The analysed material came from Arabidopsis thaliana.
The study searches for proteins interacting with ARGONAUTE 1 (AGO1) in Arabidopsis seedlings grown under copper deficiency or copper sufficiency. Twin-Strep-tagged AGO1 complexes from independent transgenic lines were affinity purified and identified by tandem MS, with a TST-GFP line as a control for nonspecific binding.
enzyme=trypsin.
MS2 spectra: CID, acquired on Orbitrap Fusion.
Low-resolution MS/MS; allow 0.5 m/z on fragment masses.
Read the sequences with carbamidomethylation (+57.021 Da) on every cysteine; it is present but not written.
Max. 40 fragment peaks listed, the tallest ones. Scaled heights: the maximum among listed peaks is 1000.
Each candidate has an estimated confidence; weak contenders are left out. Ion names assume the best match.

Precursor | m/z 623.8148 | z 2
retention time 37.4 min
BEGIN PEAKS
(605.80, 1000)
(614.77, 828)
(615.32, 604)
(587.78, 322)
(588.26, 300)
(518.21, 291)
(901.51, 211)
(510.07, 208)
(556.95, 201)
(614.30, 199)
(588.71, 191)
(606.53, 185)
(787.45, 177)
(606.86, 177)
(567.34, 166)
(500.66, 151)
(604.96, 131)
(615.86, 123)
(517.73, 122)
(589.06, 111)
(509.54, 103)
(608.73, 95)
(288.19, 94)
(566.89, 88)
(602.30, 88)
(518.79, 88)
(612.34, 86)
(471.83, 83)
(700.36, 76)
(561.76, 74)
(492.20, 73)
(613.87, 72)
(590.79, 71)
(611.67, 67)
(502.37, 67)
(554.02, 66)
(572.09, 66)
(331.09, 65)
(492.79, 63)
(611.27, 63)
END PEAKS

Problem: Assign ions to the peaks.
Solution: {"y2+ +LR": 288.19, "y6+": 700.36, "y7+ +S": 787.45, "y8+ +N": 901.51, "precursor-H2O++": 614.77}

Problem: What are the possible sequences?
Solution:
  MDVNSQNAVLR (0.99)

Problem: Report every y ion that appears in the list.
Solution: y2, y6, y7 and y8.

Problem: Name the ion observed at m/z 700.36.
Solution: The signal at m/z 700.36 corresponds to y6+, namely the last 6 residues (QNAVLR), charge 1+.